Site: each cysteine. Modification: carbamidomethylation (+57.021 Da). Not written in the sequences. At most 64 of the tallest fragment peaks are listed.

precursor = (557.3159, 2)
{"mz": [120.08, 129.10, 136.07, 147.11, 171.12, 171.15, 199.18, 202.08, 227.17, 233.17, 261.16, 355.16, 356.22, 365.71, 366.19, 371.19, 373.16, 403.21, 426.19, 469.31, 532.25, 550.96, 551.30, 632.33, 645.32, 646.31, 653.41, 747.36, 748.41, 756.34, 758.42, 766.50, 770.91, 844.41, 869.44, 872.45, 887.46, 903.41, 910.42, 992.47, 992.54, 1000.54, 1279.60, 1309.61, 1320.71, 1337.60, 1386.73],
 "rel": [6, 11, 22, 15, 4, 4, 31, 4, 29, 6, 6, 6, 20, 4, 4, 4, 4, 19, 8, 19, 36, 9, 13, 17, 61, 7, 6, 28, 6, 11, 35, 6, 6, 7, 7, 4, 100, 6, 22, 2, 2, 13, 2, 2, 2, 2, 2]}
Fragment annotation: 199.18 -> a2 | 227.17 -> b2 | 356.22 -> b3 | 371.19 -> y7-NH3 2+ | 403.21 -> y4 | 469.31 -> b4 | 532.25 -> y5 | 645.32 -> y6 | 758.42 -> y7 | 869.44 -> y8-H2O | 887.46 -> y8 | 1000.54 -> y9
Plausible peptides:
1. IIELLENGGR (confidence 0.99)
Observed mass: 1112.617 Da; Stretches of unproven order: N7-R10

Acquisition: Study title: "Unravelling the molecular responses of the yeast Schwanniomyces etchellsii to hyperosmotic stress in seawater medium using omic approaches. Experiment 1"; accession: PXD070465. Sample details: organism: Schwanniomyces etchellsii; strain: CECT 11406; material: yeast cells. Proteolysis was carried out with trypsin. MS instrument: TripleTOF 6600+.